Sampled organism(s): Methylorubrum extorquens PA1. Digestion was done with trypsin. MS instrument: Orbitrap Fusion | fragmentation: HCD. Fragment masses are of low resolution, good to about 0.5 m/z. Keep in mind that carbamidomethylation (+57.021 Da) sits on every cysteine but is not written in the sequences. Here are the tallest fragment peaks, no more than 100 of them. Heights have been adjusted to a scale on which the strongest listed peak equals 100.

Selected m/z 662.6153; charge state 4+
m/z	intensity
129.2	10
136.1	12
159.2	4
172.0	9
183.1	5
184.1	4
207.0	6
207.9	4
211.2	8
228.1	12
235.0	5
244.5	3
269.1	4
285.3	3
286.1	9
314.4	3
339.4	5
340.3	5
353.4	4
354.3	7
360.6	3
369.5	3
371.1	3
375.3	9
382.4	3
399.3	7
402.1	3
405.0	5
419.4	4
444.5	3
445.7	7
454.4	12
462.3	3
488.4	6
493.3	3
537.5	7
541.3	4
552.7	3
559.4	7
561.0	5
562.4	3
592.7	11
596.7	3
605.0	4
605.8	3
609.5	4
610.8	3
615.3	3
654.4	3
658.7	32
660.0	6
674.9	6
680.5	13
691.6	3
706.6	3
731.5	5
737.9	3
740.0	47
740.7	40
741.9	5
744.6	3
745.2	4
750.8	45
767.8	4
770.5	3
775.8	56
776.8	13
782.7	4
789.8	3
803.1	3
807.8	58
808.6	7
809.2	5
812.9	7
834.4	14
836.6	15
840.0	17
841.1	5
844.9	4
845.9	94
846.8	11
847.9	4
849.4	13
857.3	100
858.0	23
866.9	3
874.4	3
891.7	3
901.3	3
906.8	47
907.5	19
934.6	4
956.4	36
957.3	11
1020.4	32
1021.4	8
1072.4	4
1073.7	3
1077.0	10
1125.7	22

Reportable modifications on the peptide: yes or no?
No reportable modification.

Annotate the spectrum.
y(3) at 375.3, y(5) at 559.4, y(12)^2+ at 740.0, y(13)^2+ at 775.8, y(14)^2+ at 857.3, y(15)^2+ at 906.8, y(16)^2+ at 956.4, y(17)^2+ at 1020.4, y(17)^3+ at 680.5, y(18)^2+ at 1077.0, y(19)^3+ at 750.8, y(21)^3+ at 807.8, y(22)^3+ at 845.9, b(2) at 228.1, b(3) at 285.3, b(4) at 399.3, b(8) at 836.6, a(9) at 907.5, Y immonium at 136.1, W immonium at 159.2

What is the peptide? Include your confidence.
{"INGNPIKVVYAYSRPEWTALVTR": "very strong, 99%"}